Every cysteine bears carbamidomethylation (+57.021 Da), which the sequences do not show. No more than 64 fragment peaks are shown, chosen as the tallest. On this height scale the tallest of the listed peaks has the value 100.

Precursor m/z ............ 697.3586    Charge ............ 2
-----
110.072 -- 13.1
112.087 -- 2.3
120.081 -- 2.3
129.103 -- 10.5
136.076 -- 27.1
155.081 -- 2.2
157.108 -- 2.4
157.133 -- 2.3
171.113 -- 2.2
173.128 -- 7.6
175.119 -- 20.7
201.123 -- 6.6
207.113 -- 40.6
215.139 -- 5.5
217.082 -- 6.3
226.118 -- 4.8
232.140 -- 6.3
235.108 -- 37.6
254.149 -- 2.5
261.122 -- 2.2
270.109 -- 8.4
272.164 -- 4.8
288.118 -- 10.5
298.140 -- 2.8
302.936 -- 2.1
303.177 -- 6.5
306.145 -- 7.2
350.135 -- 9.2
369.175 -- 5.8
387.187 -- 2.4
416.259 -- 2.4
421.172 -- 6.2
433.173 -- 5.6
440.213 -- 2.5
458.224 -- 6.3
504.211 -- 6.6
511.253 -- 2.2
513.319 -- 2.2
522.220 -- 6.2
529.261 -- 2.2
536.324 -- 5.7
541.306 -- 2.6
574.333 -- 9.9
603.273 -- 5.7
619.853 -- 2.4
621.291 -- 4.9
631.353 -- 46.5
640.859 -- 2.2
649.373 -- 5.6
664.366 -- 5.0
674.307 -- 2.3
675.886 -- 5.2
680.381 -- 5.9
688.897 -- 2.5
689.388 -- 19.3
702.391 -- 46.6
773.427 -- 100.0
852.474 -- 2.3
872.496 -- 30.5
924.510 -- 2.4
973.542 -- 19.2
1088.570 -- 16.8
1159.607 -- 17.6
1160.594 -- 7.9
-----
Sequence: AYADTVAAGGTLAGR
Confidence: 99%
Runners-up: none found
Share of listed intensity explained: 78% | Backbone bonds with an ion: 12 of 14 | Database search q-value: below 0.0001 | Source protein: DNA helicase (FRAAL5977, Q0RD71) | Stretches of unproven order: A1-Y2, G10-T11
Fragment assignments: Imm-R-17 (112.087), Imm-Y (136.076), y1-18 (157.108), int. VA (171.113), int. TV-28 (173.128), y1 (175.119), int. TV (201.123), a2 (207.113), int. TL (215.139), int. DT (217.082), y2 (232.140), b2 (235.108), int. ADT-18 (270.109), int. ADT (288.118), y3 (303.177), b3 (306.145), int. YAD (350.135), int. ADTV (387.187), y4 (416.259), b4 (421.172), b5-18 (504.211), b5 (522.220), y6 (574.333), b6-18 (603.273), b6 (621.291), y7 (631.353), y8 (702.391), y9 (773.427), y10 (872.496), y11 (973.542), y12 (1088.570), y13 (1159.607)

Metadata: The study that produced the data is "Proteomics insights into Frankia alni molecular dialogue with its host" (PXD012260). Species: Frankia alni ACN14a. Conditions of this sample: strain: ACN14a. The digesting enzyme was trypsin. Acquired on Q Exactive.